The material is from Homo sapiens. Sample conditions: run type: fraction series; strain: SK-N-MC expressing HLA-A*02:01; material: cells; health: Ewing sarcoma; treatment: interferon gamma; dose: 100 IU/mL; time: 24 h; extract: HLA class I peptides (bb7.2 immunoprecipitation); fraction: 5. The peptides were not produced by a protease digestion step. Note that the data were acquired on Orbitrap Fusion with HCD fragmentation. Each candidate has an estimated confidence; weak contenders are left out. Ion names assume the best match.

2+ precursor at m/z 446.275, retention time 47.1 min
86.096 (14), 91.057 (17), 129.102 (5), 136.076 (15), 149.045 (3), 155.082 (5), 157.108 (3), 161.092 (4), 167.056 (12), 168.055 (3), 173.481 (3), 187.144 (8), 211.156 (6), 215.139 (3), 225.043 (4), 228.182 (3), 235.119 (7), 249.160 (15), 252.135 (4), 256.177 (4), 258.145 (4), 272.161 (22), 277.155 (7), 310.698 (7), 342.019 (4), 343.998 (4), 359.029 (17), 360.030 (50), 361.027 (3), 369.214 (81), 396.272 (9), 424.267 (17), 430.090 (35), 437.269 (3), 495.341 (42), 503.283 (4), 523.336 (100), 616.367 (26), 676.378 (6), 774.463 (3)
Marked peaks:
272.161 y3
369.214 y4
256.177 b2
424.267 b4
523.336 b5
310.698 b6++
774.463 b8
228.182 a2
396.272 a4
495.341 a5
437.269 prec-H2O++
155.082 internal PG
252.135 internal PPG
Proposed peptide: RVPAVPPGV
Confidence: almost certain
Modifications: none | Molecular formula: C41H70N12O10 | Theoretical neutral mass: 890.5338 Da | Cleavages seen: 5 of 8 | Source protein: DNA-directed RNA polymerase III subunit RPC5 (POLR3E, Q9NVU0) | Order not fixed by the main ion series: R1-V2, P3-A4, P7-G8